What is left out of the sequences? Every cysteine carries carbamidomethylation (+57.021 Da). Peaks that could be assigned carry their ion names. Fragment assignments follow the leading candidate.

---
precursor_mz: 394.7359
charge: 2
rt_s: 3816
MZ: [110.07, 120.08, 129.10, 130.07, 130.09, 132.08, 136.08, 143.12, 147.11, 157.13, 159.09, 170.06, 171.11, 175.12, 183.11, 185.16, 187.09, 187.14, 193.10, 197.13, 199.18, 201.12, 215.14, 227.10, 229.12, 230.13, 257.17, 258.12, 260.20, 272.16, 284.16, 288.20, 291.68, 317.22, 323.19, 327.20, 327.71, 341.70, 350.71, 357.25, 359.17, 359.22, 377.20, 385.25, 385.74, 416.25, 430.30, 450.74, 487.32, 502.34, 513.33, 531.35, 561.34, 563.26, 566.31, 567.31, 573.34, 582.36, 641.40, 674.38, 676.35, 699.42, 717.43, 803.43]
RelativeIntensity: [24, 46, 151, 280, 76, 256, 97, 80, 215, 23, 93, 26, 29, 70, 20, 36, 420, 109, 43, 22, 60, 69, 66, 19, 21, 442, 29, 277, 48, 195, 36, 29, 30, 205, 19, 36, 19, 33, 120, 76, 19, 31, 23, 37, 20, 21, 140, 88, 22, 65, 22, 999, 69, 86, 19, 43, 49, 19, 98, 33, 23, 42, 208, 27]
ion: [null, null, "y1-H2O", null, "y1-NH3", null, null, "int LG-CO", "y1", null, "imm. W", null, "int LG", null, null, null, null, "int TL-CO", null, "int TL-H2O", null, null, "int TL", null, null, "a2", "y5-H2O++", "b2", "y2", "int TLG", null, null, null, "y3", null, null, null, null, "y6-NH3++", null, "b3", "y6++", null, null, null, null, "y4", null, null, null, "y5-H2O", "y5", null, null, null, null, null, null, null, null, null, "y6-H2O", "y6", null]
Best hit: AWTLGIK (probable, 90%)
Modifications: none
Backbone bonds with an ion: 6 of 6
Residues the ladder does not order: none

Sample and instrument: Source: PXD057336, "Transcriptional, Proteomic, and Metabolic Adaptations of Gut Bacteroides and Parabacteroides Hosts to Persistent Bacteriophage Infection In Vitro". Proteolysis was carried out with trypsin. Measured on Orbitrap Exploris 480 (HCD).